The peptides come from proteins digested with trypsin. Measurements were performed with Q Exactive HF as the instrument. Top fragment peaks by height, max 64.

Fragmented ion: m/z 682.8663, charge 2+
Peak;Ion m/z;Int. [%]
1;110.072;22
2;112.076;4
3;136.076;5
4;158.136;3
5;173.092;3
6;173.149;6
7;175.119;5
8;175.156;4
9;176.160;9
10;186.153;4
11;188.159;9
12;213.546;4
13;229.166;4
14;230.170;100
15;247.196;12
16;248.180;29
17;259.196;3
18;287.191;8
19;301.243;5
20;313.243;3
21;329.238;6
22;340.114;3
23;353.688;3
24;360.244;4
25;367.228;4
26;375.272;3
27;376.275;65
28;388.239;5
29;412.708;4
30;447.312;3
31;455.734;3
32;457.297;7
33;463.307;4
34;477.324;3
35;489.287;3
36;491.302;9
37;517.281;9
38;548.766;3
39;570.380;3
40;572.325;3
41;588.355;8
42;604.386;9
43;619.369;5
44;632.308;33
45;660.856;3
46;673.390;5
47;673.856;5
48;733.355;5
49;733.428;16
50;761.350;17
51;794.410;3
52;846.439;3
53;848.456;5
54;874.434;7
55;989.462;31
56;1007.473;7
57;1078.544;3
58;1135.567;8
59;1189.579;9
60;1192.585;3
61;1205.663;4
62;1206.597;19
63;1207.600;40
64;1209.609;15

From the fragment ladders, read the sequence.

The precursor's neutral mass is 1363.718 Da, given m/z 682.8663 and charge 2+.

The y ions, taken from the C-terminus, build up from water plus a proton (19.018):
y1 376.275: +357.257 = K(+229.16)
y2 491.302: +115.027 = D
y3 604.386: +113.084 = L/I
y4 733.428: +129.042 = E
y5 848.456: +115.028 = D
y7 1078.544: +230.088 = perhaps E + T (order unknown)
Mass difference, last y ion to MH+: 286.18 = G with the terminal +229.16

b fragments, read from the N-terminus, starting with one proton (1.007):
b1 287.191: +286.184 = G with the terminal +229.16
b2 388.239: +101.048 = T
b3 517.281: +129.042 = E
b4 632.308: +115.027 = D
b5 761.350: +129.042 = E
b6 874.434: +113.084 = L/I
b7 989.462: +115.028 = D
Spacing between the final b ion and MH+ minus water: 357.25 = K(+229.16)

The matching peptide is (+229.16)-GTEDELDK(+229.16); 1363.724 Da is its calculated mass. The steps do not tell L from I, so the letters chosen there are not shown by the ladders.

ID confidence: high
What each peak is: intact tag (230.170); a1 (259.196); b1 (287.191); a2 (360.244); y1 (376.275); b2 (388.239); a3 (489.287); y2 (491.302); b3 (517.281); y3 (604.386); b4 (632.308); a5 (733.355); y4 (733.428); b5 (761.350); a6 (846.439); y5 (848.456); b6 (874.434); b7 (989.462); y7 (1078.544)